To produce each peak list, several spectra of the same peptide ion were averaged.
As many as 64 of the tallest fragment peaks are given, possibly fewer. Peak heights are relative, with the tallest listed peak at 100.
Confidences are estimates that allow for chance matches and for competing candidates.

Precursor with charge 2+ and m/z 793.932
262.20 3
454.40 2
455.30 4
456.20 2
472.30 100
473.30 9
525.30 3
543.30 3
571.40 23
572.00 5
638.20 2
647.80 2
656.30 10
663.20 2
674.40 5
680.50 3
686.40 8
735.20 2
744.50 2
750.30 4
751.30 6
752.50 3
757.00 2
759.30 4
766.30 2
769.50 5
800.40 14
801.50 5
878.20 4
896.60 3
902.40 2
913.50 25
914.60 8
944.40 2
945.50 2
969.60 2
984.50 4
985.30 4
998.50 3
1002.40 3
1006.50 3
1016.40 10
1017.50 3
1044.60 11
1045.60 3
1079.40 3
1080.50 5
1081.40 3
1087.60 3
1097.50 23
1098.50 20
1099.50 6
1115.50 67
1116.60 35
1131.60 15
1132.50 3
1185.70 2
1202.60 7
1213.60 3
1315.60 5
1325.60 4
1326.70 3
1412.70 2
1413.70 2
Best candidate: GLTLASMLNDVPISR, high
Molecular formula: C68H119N19O22S
Calculated monoisotopic mass: 1585.8498 Da
Matched intensity: 81%
From protein: Penicillin-binding protein 1A (mrcA, P02918)
Species: Escherichia coli
Peak identities: y2 at 262.20 | y4-NH3 at 455.30 | y4 at 472.30 | y4 isotope at 473.30 | b6-H2O at 525.30 | b6 at 543.30 | y5 at 571.40 | b7-H2O at 656.30 | b7 at 674.40 | y6 at 686.40 | b8-H2O at 769.50 | y7 at 800.40 | y7 isotope at 801.50 | y8 at 913.50 | y8 isotope at 914.60 | b10-H2O at 998.50 | b10 at 1016.40 | b10 isotope at 1017.50 | y9 at 1044.60 | y9 isotope at 1045.60 | a11 at 1087.60 | b11-H2O at 1097.50 | b11-H2O isotope at 1098.50 | b11 at 1115.50 | b11 isotope at 1116.60 | y10 at 1131.60 | y10 isotope at 1132.50 | y11 at 1202.60 | b13 at 1325.60 | b13 isotope at 1326.70 | b14 at 1412.70 | b14 isotope at 1413.70

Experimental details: The sample is from Escherichia coli. The fragments were produced by CID. The fragment scans are low resolution (about ±0.5 m/z).